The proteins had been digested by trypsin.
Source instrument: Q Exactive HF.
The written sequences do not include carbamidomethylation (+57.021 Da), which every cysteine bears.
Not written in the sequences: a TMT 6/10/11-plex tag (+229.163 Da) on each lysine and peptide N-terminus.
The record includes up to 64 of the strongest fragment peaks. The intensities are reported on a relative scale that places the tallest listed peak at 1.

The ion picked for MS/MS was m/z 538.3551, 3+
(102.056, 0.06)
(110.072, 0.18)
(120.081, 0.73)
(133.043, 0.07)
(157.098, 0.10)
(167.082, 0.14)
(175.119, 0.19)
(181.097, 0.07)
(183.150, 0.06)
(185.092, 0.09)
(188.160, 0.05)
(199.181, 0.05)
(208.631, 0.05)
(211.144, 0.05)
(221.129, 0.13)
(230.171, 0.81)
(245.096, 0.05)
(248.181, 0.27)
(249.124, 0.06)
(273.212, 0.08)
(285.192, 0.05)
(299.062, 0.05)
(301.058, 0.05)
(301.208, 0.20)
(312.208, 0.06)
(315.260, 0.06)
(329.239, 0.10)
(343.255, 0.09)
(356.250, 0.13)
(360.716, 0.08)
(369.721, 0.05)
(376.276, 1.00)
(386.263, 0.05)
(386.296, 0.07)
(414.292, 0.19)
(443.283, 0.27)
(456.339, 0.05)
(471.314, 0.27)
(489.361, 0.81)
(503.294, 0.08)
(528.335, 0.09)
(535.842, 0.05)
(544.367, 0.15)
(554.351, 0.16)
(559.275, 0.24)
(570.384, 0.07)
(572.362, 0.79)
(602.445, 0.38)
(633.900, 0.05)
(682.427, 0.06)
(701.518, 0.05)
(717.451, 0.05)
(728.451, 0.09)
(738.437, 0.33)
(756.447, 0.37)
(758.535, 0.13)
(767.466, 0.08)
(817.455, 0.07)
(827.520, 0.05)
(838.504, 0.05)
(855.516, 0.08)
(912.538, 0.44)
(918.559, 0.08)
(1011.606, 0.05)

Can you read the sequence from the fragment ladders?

The uncharged mass of the precursor at m/z 538.3551 (3+) is 1612.043 Da.

Stepping through the y ions from the C-terminus, beginning from water plus a proton (19.018):
y1 376.276: +357.258 = K(+229.16)
y2 489.361: +113.085 = L/I
y3 602.445: +113.084 = L/I
y4 701.518: +99.073 = V
y5 758.535: +57.017 = G
From: last y ion; to: whole peptide (MH+); difference: 854.52 = residues not identified by this step

From a start of one proton (1.007), the b ions read from the N-terminal end:
b1 301.208: +300.201 = A with the terminal +229.16
b2 414.292: +113.084 = L/I
b3 471.314: +57.022 = G
b4 572.362: +101.048 = T
b6 756.447: +184.085 = tentatively P + S, order unknown
b7 855.516: +99.069 = V
b8 912.538: +57.022 = G
b9 1011.606: +99.068 = V
Remaining mass between the last b ion and MH+ - H2O: 583.43 = residues not identified by this step

Putting the steps together: ALGT[184.085 Da]VGVLLK. This is not a full sequence. L stands for leucine or isoleucine, which have the same mass.

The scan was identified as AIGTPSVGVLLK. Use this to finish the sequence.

184.085 Da is PS, whose residues add up to 184.085.
Total: 1612.033 Da calculated, 1612.043 Da from the precursor.

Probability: 99%
Peak labels:
ion	m/z
y1	376.28
y2	489.36
y3	602.45
y4	701.52
y5	758.54
b1	301.21
b2	414.29
b3	471.31
b4	572.36
b6	756.45
b7	855.52
b8	912.54
b9	1011.61
b4-H2O	554.35
b6-H2O	738.44
a1	273.21
a2	386.30
a4	544.37
a6	728.45
a7	827.52
int VG	157.10
int PS-H2O	167.08
int PS	185.09
cleaved tag	230.17